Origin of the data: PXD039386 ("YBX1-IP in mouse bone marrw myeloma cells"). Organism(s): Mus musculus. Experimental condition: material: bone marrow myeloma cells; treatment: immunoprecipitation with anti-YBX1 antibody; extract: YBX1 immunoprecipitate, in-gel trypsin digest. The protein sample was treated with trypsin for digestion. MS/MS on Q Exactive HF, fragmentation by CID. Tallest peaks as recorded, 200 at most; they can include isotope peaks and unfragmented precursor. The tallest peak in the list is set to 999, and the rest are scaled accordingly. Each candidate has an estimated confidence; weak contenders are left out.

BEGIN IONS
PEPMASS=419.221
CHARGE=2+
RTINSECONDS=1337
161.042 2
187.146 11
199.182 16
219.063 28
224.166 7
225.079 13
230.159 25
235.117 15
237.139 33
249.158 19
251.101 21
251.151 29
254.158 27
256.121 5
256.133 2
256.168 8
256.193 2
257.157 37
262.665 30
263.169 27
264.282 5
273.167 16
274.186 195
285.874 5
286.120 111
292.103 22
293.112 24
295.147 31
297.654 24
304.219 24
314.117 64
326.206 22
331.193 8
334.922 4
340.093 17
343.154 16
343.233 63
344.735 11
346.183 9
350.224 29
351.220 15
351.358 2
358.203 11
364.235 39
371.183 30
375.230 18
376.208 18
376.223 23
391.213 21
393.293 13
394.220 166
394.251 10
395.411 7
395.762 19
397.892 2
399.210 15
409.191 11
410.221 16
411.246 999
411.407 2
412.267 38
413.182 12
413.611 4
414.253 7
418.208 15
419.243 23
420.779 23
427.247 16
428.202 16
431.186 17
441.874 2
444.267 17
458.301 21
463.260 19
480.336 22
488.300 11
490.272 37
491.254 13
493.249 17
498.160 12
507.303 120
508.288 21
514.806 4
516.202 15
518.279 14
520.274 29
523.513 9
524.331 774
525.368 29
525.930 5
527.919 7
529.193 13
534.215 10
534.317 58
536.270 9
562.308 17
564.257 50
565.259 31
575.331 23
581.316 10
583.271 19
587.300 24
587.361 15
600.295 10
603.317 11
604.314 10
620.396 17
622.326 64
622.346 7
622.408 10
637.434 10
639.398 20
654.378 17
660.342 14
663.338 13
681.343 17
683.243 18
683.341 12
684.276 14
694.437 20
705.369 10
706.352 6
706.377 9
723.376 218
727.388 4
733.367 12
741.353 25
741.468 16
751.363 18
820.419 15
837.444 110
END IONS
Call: C(+39.99)GIIHVR (fairly confident, 90%)
Theoretical neutral mass: 836.4327 Da | Cleavages seen: 5 of 6 | Taxon: Mus musculus | Neutral mass: 836.427 Da | Order not shown by the fragments: G2-I3
Labelled peaks:
* 251.151 = internal IH
* 254.158 = y4-NH3^2
* 257.157 = y2-NH3
* 262.665 = y4^2
* 274.186 = y2
* 286.120 = a3
* 314.117 = b3
* 364.235 = internal IIH
* 394.220 = y3-NH3
* 409.191 = b4-H2O
* 410.221 = parent-H2O^2
* 411.246 = y3
* 507.303 = y4-NH3
* 524.331 = y4
* 564.257 = b5
* 565.259 = b5 iso1
* 620.396 = y5-NH3
* 663.338 = b6
* 694.437 = y6
* 837.444 = parent